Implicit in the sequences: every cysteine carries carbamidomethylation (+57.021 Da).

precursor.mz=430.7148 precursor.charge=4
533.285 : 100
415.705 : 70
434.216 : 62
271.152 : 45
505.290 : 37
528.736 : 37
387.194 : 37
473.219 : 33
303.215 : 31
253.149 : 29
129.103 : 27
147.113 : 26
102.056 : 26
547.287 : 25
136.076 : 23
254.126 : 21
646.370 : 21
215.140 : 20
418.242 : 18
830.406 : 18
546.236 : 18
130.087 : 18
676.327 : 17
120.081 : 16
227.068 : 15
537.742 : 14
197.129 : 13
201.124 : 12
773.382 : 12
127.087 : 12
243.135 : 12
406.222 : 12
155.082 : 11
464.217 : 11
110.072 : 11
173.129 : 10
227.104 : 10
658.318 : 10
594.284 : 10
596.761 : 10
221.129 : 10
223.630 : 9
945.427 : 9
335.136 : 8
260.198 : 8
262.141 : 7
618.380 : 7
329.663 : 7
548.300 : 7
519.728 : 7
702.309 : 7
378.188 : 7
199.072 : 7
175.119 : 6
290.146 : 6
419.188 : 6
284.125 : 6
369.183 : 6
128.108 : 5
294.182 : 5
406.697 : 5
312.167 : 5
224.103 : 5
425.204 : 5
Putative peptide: NRYVLEDGPEEDRK
ID confidence: 99%
Modified residues: none; Elemental formula: C72H114N22O27; Theoretical neutral mass: 1718.8224 Da; Bonds covered: 12 of 13; From protein: Tubulin-specific chaperone E (TBCE, Q15813); Residues: 87-100; Measured neutral mass: 1718.830 Da
Ion assignments: 533.285 (b(4)), 415.705 (y(7)(2+)), 434.216 (b(3)), 271.152 (b(2)), 505.290 (a(4)), 528.736 (y(9)-H2O(2+)), 387.194 (y(6)(2+)), 473.219 (y(8)(2+)), 303.215 (y(2)), 129.103 (y(1)-H2O), 147.113 (y(1)), 102.056 (imm(E)), 547.287 (y(4)), 136.076 (imm(Y)), 254.126 (b(2)-NH3), 646.370 (b(5)), 215.140 (int(LE-CO)), 418.242 (y(3)), 830.406 (y(7)), 130.087 (y(1)-NH3), 676.327 (y(5)), 537.742 (y(9)(2+)), 773.382 (y(6)), 127.087 (int(GP-CO)), 243.135 (int(LE)), 406.222 (a(3)), 155.082 (int(GP)), 464.217 (y(8)-H2O(2+)), 227.104 (int(PE)), 658.318 (y(5)-H2O), 594.284 (y(10)(2+)), 945.427 (y(8)), 329.663 (y(5)-H2O(2+)), 378.188 (y(6)-H2O(2+)), 284.125 (int(GPE)), 406.697 (y(7)-H2O(2+))

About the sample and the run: The sample was obtained from Homo sapiens. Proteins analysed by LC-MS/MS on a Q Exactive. The sample: method: Q Exactive, LC-MS/MS. Protein digestion was performed with trypsin. Method used for fragmentation: HCD.